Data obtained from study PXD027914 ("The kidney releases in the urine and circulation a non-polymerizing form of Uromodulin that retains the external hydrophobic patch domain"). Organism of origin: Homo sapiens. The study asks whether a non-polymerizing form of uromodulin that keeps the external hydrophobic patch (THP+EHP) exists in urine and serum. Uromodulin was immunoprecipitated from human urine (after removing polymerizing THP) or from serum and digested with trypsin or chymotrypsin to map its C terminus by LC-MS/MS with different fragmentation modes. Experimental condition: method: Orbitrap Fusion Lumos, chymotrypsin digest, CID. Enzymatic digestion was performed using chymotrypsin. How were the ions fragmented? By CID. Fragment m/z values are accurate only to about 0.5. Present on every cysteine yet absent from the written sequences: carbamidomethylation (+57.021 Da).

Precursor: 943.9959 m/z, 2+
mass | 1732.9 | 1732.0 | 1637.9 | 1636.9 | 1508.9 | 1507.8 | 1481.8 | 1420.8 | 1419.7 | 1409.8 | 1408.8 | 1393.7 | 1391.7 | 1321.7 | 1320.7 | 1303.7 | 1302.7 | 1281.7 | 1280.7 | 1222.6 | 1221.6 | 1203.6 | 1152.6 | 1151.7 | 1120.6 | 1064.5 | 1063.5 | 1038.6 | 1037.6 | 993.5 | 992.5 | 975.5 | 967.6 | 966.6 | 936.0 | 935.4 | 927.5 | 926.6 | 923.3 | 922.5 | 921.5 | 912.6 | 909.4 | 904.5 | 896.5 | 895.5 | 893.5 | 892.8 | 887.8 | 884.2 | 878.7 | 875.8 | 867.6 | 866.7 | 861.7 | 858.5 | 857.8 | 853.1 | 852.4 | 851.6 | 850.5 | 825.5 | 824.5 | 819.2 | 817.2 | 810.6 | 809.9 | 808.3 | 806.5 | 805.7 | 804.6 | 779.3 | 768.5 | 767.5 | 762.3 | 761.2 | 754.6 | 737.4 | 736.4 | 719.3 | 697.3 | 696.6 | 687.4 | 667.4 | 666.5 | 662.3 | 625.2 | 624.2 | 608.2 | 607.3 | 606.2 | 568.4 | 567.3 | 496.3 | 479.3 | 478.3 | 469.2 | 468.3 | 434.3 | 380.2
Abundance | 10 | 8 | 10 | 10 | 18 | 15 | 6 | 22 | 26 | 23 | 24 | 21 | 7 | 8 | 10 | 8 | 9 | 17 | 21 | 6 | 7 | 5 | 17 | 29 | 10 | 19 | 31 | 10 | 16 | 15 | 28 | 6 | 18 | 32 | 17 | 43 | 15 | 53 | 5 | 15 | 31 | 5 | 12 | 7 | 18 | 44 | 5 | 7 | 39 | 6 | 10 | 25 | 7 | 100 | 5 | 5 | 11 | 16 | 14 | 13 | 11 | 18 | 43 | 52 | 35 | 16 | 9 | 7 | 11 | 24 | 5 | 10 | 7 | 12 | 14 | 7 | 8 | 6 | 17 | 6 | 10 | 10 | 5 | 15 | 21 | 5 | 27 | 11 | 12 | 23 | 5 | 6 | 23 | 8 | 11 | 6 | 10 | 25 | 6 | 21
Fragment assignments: 468.3 [y4]; 567.3 [y5 +V]; 666.5 [y6 +V]; 767.5 [y7 +T]; 824.5 [y8 +G]; 895.5 [y9 +A]; 966.6 [y10 +A]; 1037.6 [y11 +A]; 1151.7 [y12 +N]; 1280.7 [y13 +E]; 1408.8 [y14 +Q]; 1507.8 [y15 +V]; 754.6 [y15^2]; 1636.9 [y16 +E]; 819.2 [y16^2]; 887.8 [y17^2 +H]; 380.2 [b3 +IHE]; 479.3 [b4 +V]; 607.3 [b5 +Q]; 736.4 [b6 +E]; 850.5 [b7 +N]; 921.5 [b8 +A]; 992.5 [b9 +A]; 1063.5 [b10 +A]; 1120.6 [b11 +G]; 1221.6 [b12 +T]; 1320.7 [b13 +V]; 1419.7 [b14 +V]; 817.2 [b16^2 +GR]; 1732.0 [b17 +V]; 866.7 [b17^2]; 806.5 [y8-H2O]; 719.3 [b6-NH3]; 904.5 [b8-NH3]; 975.5 [b9-NH3]; 1203.6 [b12-H2O]; 1302.7 [b13-H2O]; 893.5 [a8]; 935.4 [parent-H2O^2]; 469.2 [y4 13C]; 568.4 [y5 13C]; 608.2 [b5 13C]; 737.4 [b6 13C]; 768.5 [y7 13C]; 825.5 [y8 13C]; 896.5 [y9 13C]; 922.5 [b8 13C]; 967.6 [y10 13C]; 993.5 [b9 13C]; 1038.6 [y11 13C]; 1064.5 [b10 13C]; 1152.6 [y12 13C]; 1222.6 [b12 13C]; 1281.7 [y13 13C]; 1321.7 [b13 13C]; 1409.8 [y14 13C]; 1420.8 [b14 13C]; 1637.9 [y16 13C]; 1732.9 [b17 13C]
Top candidate: IHEVQENAAAGTVVGRVH [near certain, 99%]
Calculated monoisotopic mass: 1885.9759 Da
Error: +0.7 ppm
Explained intensity: 70%
Bonds covered: 16 of 17
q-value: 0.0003
Protein match: Cadherin-11 (CDH11, P55287)
Location: 389-406
Organism: Homo sapiens
Precursor neutral mass: 1885.977 Da
Specificity: one end was not made by the enzyme
Order not shown by the fragments: G15-R16